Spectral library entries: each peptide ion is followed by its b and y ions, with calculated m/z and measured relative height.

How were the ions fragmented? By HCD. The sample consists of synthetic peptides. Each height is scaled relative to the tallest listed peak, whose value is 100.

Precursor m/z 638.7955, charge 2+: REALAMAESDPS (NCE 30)
203.103 <100%> [y2]
318.130 <6%> [y3]
372.197 <3%> [b7 2+]
405.162 <1%> [y4]
436.718 <2%> [b8 2+]
470.272 <4%> [b4]
541.309 <9%> [b5]
605.241 <1%> [y6]
672.350 <18%> [b6]
743.387 <14%> [b7]
872.429 <12%> [b8]
959.461 <8%> [b9]
1074.488 <81%> [b10]

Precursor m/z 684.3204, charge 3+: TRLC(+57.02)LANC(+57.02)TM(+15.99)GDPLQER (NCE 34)
175.119 <9%> [y1]
258.156 <3%> [b2]
266.139 <1%> [b4 2+]
304.162 <5%> [y2]
321.682 <9%> [y5 2+]
322.681 <2%> [b5 2+]
358.200 <2%> [b6 2+]
371.240 <2%> [b3]
415.221 <2%> [b7 2+]
432.220 <8%> [y3]
495.236 <5%> [b8 2+]
531.271 <11%> [b4]
545.304 <5%> [y4]
642.357 <100%> [y5]
644.355 <16%> [b5]
715.392 <21%> [b6]
757.384 <5%> [y6]
814.405 <22%> [y7]
829.435 <24%> [b7]
961.441 <12%> [y8]
989.466 <5%> [b8]
1062.488 <7%> [y9]
1090.513 <3%> [b9]
1409.597 <1%> [b12]

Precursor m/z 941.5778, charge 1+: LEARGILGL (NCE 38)
243.134 <29%> [b2]
314.171 <6%> [b3]
470.272 <28%> [b4]
527.294 <7%> [b5]
628.414 <4%> [y6]
640.378 <6%> [b6]
699.451 <63%> [y7]
753.462 <5%> [b7]
810.483 <6%> [b8]
828.494 <100%> [y8]

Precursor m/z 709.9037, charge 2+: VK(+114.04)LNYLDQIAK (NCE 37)
147.113 <55%> [y1]
218.150 <93%> [y2]
331.234 <35%> [y3]
342.214 <32%> [b2]
455.298 <30%> [b3]
459.293 <45%> [y4]
569.341 <7%> [b4]
574.320 <66%> [y5]
660.370 <6%> [y10 2+]
687.404 <56%> [y6]
732.404 <30%> [b5]
845.488 <10%> [b6]
850.467 <51%> [y7]
960.515 <8%> [b7]
964.510 <87%> [y8]
1077.594 <100%> [y9]
1088.573 <13%> [b8]
1319.732 <6%> [y10]

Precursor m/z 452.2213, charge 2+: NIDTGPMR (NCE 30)
175.119 <9%> [y1]
228.134 <15%> [b2]
343.161 <2%> [b3]
403.212 <8%> [y3]
444.209 <2%> [b4]
460.234 <16%> [y4]
561.281 <47%> [y5]
676.308 <100%> [y6]
789.392 <8%> [y7]

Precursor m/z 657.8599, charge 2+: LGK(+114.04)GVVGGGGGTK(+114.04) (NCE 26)
261.156 <39%> [y1]
362.203 <10%> [y2]
413.251 <39%> [b3]
419.225 <7%> [y3]
470.272 <8%> [b4]
476.246 <7%> [y4]
533.268 <14%> [y5]
569.341 <45%> [b5]
572.807 <36%> [y11 2+]
590.289 <19%> [y6]
601.318 <36%> [y12 2+]
647.311 <100%> [y7]
668.409 <76%> [b6]
725.430 <13%> [b7]
746.379 <68%> [y8]
782.452 <6%> [b8]
839.473 <6%> [b9]
845.448 <9%> [y9]
896.495 <7%> [b10]
902.469 <46%> [y10]
953.516 <8%> [b11]
1054.564 <25%> [b12]

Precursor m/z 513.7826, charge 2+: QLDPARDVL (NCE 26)
132.102 <25%> [y1]
231.170 <2%> [y2]
242.150 <18%> [b2]
335.698 <46%> [y6 2+]
357.177 <10%> [b3]
393.211 <7%> [y7 2+]
398.701 <3%> [b7 2+]
448.235 <10%> [b8 2+]
502.298 <6%> [y4]
573.336 <8%> [y5]
670.388 <100%> [y6]
785.415 <56%> [y7]
796.395 <2%> [b7]
895.463 <4%> [b8]
898.499 <6%> [y8]

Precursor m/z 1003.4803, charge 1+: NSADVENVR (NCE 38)
175.119 <58%> [y1]
202.082 <28%> [b2]
273.119 <13%> [b3]
274.187 <18%> [y2]
388.146 <55%> [b4]
388.230 <33%> [y3]
487.215 <11%> [b5]
517.273 <6%> [y4]
616.341 <100%> [y5]
731.368 <8%> [y6]

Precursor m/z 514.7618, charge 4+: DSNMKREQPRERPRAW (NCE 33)
203.066 <16%> [b2]
317.109 <4%> [b3]
343.198 <8%> [y5 2+]
356.533 <4%> [y8 3+]
399.220 <36%> [y9 3+]
442.234 <4%> [y10 3+]
494.268 <16%> [y11 3+]
509.920 <28%> [b12 3+]
529.288 <16%> [y4]
534.297 <4%> [y8 2+]
536.966 <24%> [y12 3+]
580.646 <32%> [y13 3+]
594.304 <12%> [b14 3+]
617.983 <8%> [b15 3+]
618.660 <100%> [y14 3+]
647.671 <20%> [y15 3+]
861.388 <8%> [b7]

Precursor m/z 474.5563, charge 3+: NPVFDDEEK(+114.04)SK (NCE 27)
147.113 <13%> [y1]
212.103 <20%> [b2]
234.145 <60%> [y2]
238.645 <4%> [y3 2+]
303.166 <3%> [y4 2+]
311.171 <39%> [b3]
367.688 <3%> [y5 2+]
425.201 <25%> [y6 2+]
458.240 <14%> [b4]
476.283 <100%> [y3]
482.715 <29%> [y7 2+]
556.249 <27%> [y8 2+]
573.267 <20%> [b5]
605.325 <86%> [y4]
605.783 <6%> [y9 2+]
638.278 <2%> [b10 2+]
688.294 <55%> [b6]
734.368 <14%> [y5]
817.336 <22%> [b7]
849.395 <16%> [y6]
964.422 <18%> [y7]
1111.490 <11%> [y8]

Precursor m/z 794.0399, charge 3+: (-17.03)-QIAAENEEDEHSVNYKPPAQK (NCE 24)
296.160 <69%> [b3]
367.198 <46%> [b4]
473.261 <6%> [y8 2+]
496.240 <14%> [b5]
522.795 <4%> [y9 2+]
540.314 <35%> [y5]
566.311 <5%> [y10 2+]
634.841 <6%> [y11 2+]
699.362 <10%> [y12 2+]
739.326 <13%> [b7]
756.876 <17%> [y13 2+]
821.397 <33%> [y14 2+]
885.918 <42%> [y15 2+]
942.940 <100%> [y16 2+]
945.515 <13%> [y8]
1007.461 <100%> [y17 2+]
1042.980 <27%> [y18 2+]
1078.498 <8%> [y19 2+]
1117.503 <7%> [b20 2+]

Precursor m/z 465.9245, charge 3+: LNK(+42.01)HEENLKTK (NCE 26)
147.113 <5%> [y1]
228.134 <7%> [b2]
248.160 <14%> [y2]
268.153 <2%> [b4 2+]
332.674 <4%> [b5 2+]
376.255 <6%> [y3]
397.196 <3%> [b6 2+]
398.240 <4%> [b3]
431.237 <4%> [y7 2+]
489.340 <4%> [y4]
499.767 <19%> [y8 2+]
535.299 <3%> [b4]
584.820 <46%> [y9 2+]
603.382 <7%> [y5]
625.330 <9%> [b10 2+]
641.841 <100%> [y10 2+]
664.341 <2%> [b5]
732.425 <6%> [y6]
793.384 <5%> [b6]
861.468 <6%> [y7]
907.427 <7%> [b7]
998.527 <6%> [y8]
1020.511 <4%> [b8]

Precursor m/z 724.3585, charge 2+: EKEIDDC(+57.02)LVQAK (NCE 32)
147.113 <31%> [y1]
218.150 <54%> [y2]
258.145 <31%> [b2]
346.208 <69%> [y3]
387.187 <80%> [b3]
445.277 <46%> [y4]
500.271 <13%> [b4]
502.224 <3%> [b8 2+]
558.361 <15%> [y5]
615.298 <8%> [b5]
659.837 <26%> [y11 2+]
718.392 <34%> [y6]
730.325 <7%> [b6]
833.419 <44%> [y7]
890.356 <7%> [b7]
948.445 <100%> [y8]
1003.440 <10%> [b8]
1061.530 <71%> [y9]
1102.509 <8%> [b9]
1190.572 <72%> [y10]
1230.567 <3%> [b10]